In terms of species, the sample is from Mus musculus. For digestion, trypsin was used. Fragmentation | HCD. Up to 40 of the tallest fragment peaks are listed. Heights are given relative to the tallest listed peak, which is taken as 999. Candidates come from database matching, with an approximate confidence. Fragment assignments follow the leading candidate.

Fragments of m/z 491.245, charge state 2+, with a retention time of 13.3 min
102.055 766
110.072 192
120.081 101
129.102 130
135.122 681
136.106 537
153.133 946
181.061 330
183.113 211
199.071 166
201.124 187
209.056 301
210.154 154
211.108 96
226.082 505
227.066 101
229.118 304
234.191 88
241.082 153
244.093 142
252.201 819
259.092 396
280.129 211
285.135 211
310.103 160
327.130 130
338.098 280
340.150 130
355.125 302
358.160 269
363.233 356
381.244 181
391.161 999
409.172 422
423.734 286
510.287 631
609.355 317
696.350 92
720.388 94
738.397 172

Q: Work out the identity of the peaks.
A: 102.055: a1; 135.122: y1-H2O; 136.106: y1-NH3; 153.133: y1; 201.124: internal-EV-CO; 211.108: internal-EV-H2O; 226.082: b2-H2O; 227.066: b2-NH3; 229.118: internal-EV; 234.191: y2-H2O; 241.082: internal-EE-H2O; 244.093: b2; 252.201: y2; 259.092: internal-EE; 340.150: internal-EVE-H2O; 355.125: b3-H2O; 358.160: internal-EVE; 363.233: y3-H2O; 381.244: y3; 510.287: y4; 609.355: y5; 720.388: y6-H2O; 738.397: y6

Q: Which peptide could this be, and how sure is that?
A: ENEVEEVK(+6.02)
Confidence: 0.99
Competing matches: none in contention

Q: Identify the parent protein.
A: SERPINE1 mRNA-binding protein 1 (Serbp1, Q9CY58), residues 273 to 280.